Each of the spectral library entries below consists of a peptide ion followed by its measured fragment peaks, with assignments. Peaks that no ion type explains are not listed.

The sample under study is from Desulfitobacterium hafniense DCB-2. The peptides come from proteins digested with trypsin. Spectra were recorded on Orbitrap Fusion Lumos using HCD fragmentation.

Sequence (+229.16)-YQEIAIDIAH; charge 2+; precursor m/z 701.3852
102.055,1 [immonium E];
110.072,48 [immonium H];
136.076,2 [immonium Y];
156.077,100 [y1];
157.134,4 [internal-IA-CO];
185.129,3 [internal-IA];
201.124,5 [internal-ID-CO];
209.104,13 [y2-H2O];
227.115,30 [y2];
229.119,5 [internal-ID];
230.171,30 [tag ion];
258.109,3 [internal-QE];
300.157,6 [internal-AID];
340.199,4 [y3];
365.240,6 [a1];
371.194,2 [internal-QEI];
393.235,15 [b1];
413.241,1 [internal-IAID];
442.231,1 [internal-QEIA];
455.226,3 [y4];
493.300,4 [a2];
521.294,20 [b2];
622.342,17 [a3];
650.337,79 [b3];
735.427,11 [a4];
763.421,52 [b4];
806.464,5 [a5];
816.450,1 [b5-H2O];
834.459,62 [b5];
919.548,2 [a6];
947.543,16 [b6];
1044.559,2 [b7-H2O];
1045.543,2 [b7-NH3];
1062.570,100 [b7];
1147.659,3 [a8];
1175.655,8 [b8];
1246.689,3 [b9]
Estimated confidence: 99%

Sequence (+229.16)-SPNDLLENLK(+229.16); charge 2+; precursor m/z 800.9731
102.055,4 [immonium E];
230.171,100 [tag ion];
289.208,16 [a1];
317.204,24 [b1];
327.131,9 [internal-PND];
376.278,45 [y1];
489.362,14 [y2];
603.405,10 [y3];
643.327,41 [b4];
732.447,15 [y4];
756.413,16 [b5];
845.533,13 [y5];
869.492,10 [b6];
958.615,11 [y6];
1112.586,8 [b8]
Estimated confidence: 99%

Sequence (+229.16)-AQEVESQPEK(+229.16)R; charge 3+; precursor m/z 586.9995
101.071,8 [immonium Q];
102.055,12 [immonium E];
112.087,6 [immonium R-NH3];
158.093,7 [y1-NH3];
175.119,41 [y1];
201.124,6 [internal-EV-CO];
216.099,8 [internal-SQ];
229.119,5 [internal-EV];
230.171,82 [tag ion];
258.109,6 [internal-QE];
266.693,49 [y2^2];
273.213,17 [a1];
301.209,22 [b1];
371.228,11 [y4-NH3^2];
379.741,17 [y4^2];
401.273,7 [a2];
429.268,27 [b2];
487.287,46 [y6^2];
487.311,6 [internal-EK(+229.16)];
515.352,8 [y2-NH3];
530.317,14 [a3];
532.378,14 [y2];
558.311,100 [b3];
580.994,6 [parent-H2O^3];
581.328,29 [parent-NH3^3];
584.362,7 [internal-PEK(+229.16)];
601.344,20 [y8^2];
629.383,8 [a4];
644.397,7 [y3-NH3];
657.379,46 [b4];
729.895,15 [y10^2];
741.448,46 [y4-NH3];
758.423,8 [a5];
758.474,31 [y4];
786.422,42 [b5];
855.443,11 [b6-H2O];
873.454,20 [b6];
956.541,5 [y6-NH3];
973.567,15 [y6];
983.504,8 [b7-H2O];
984.508,8 [b7-H2O+i];
1001.512,20 [b7];
1102.609,17 [y7];
1201.676,10 [y8];
1202.681,11 [y8+i];
1227.609,7 [b9];
1330.717,6 [y9];
1331.719,10 [y9+i]
Estimated confidence: 99%

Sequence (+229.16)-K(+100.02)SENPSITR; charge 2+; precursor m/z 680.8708
102.055,3 [immonium E];
112.087,3 [immonium R-NH3];
157.098,6 [internal-PS-CO];
158.093,10 [y1-NH3];
167.082,8 [internal-PS-H2O];
175.120,46 [y1];
185.093,9 [internal-PS];
212.104,4 [internal-NP];
215.140,3 [internal-IT];
217.083,3 [internal-SE];
226.083,2 [internal-EN-H2O];
230.171,29 [tag ion];
244.094,2 [internal-EN];
259.141,19 [y2-NH3];
276.168,11 [y2];
280.167,5 [internal-PSI-H2O];
298.177,3 [internal-PSI];
313.115,2 [internal-SEN-H2O];
331.126,5 [internal-SEN];
372.226,6 [y3-NH3];
385.699,4 [b4-H2O^2];
389.252,5 [y3];
394.704,5 [b4^2];
399.225,4 [internal-PSIT];
430.288,6 [a1];
443.231,2 [b5^2];
458.283,37 [b1];
476.285,2 [y4];
478.234,3 [b6-NH3^2];
517.320,5 [a2];
527.305,4 [b2-H2O];
545.316,18 [b2];
556.311,12 [y5-NH3];
573.337,31 [y5];
646.363,17 [a3];
656.347,3 [b3-H2O];
669.369,3 [y6-H2O];
670.354,10 [y6-NH3];
671.864,20 [parent-H2O^2];
674.358,45 [b3];
687.380,35 [y6];
760.406,15 [a4];
770.390,4 [b4-H2O];
771.375,7 [b4-NH3];
788.401,100 [b4];
816.424,8 [y7];
885.451,7 [b5];
903.456,25 [y8];
944.491,11 [a6];
954.475,19 [b6-H2O];
955.464,5 [b6-NH3];
972.486,32 [b6];
1057.577,9 [a7];
1067.558,4 [b7-H2O];
1085.569,13 [b7];
1168.599,3 [b8-H2O]
Estimated confidence: 90%

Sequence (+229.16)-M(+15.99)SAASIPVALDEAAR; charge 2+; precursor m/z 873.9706
158.093,9 [y1-NH3];
175.119,29 [y1];
229.130,7 [y2-NH3];
230.171,47 [tag ion];
246.157,2 [y2];
268.166,19 [internal-PVA];
300.156,3 [internal-ALD];
300.168,3 [y3-NH3];
316.115,4 [internal-DEA];
317.194,18 [y3];
358.162,2 [internal-LDE];
377.207,4 [b1];
381.251,6 [internal-IPVA];
387.152,2 [internal-DEAA];
400.241,18 [b2-CH4SO];
428.227,5 [y4-H2O];
429.199,2 [internal-ALDE];
446.237,67 [y4];
464.239,3 [b2];
471.278,19 [b3-CH4SO];
496.278,11 [internal-PVALD];
535.278,3 [b3];
542.316,20 [b4-CH4SO];
544.239,3 [y5-NH3];
561.265,6 [y5];
606.315,5 [b4];
625.322,4 [internal-PVALDE];
629.348,58 [b5-CH4SO];
657.323,2 [y6-NH3];
674.349,3 [y6];
675.339,3 [b5-H2O];
693.346,11 [b5];
742.433,37 [b6-CH4SO];
745.386,6 [y7];
788.421,3 [b6-H2O];
806.432,10 [b6];
839.483,2 [b7-CH4SO];
841.970,100 [parent-CH4SO^2];
844.458,3 [y8];
924.482,8 [y9-NH3];
938.555,7 [b8-CH4SO];
941.508,61 [y9];
1009.591,4 [b9-CH4SO];
1054.593,17 [y10];
1141.624,24 [y11];
1212.662,19 [y12];
1237.700,6 [b11-CH4SO];
1283.698,41 [y13];
1352.720,4 [y14-H2O];
1366.740,2 [b12-CH4SO];
1370.730,34 [y14]
Estimated confidence: 99%